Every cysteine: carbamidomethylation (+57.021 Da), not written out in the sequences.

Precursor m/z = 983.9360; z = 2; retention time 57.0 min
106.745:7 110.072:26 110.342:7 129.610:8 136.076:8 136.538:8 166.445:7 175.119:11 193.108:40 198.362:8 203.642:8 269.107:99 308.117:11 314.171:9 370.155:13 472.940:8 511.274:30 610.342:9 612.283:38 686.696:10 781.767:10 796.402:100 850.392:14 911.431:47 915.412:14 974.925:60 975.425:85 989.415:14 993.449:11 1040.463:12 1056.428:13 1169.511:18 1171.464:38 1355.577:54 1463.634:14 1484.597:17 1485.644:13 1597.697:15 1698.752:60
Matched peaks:
| m/z | ion |
|---|---|
| 796.402 | y7 |
| 269.107 | b2 |
| 975.425 | parent-NH3++ |
| 1698.752 | y15 |
| 974.925 | parent-H2O++ |
| 1355.577 | y12 |
| 911.431 | y8 |
| 1171.464 | b10 |
| 612.283 | b5 |
| 511.274 | y4 |
| 110.072 | Imm-H |
| 1169.511 | y10 |
| 1484.597 | y13 |
| 1597.697 | y14 |
| 915.412 | y16++ |
| 370.155 | b3 |
| 1056.428 | b9 |
| 1040.463 | y9 |
| 175.119 | y1 |
| 610.342 | y5 |
Candidates: {"HMTLEGEEEN(deam)GEVHQAR": "very high, 99%"}
PTMs: deamidation on N10
Formula: C79H123N25O32S
Calculated monoisotopic mass: 1965.8487 Da
Intensity explained: 78%
Protein match: Eukaryotic translation initiation factor 2D (EIF2D, P41214)
Protein positions: 217-233
Species: Homo sapiens
Neutral mass: 1965.857 Da

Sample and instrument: Source species: Homo sapiens. Experimental condition: material: prostate tissue, FFPE radical prostatectomy; extract: whole cell protein extract, FASP digest; method: super-SILAC spike-in, SAX fractionation, Q Exactive. The peptides result from digestion with trypsin. How were the ions fragmented? By HCD.